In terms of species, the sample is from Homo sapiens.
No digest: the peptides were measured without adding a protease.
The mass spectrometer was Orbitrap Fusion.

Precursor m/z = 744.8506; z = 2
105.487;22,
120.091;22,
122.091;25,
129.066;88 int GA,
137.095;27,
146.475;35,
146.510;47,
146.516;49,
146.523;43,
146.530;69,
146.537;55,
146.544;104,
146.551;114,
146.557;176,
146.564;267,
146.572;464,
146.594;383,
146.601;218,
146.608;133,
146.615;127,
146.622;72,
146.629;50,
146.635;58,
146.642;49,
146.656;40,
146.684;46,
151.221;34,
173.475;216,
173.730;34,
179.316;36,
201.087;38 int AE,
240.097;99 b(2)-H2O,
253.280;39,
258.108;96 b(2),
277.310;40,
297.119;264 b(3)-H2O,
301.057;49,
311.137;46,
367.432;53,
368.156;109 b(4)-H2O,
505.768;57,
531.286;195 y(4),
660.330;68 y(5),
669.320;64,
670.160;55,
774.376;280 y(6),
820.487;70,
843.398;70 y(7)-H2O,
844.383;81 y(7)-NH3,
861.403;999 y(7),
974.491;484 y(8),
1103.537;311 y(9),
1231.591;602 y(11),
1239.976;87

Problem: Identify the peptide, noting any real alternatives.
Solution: EQGAELSNEERNL, 99%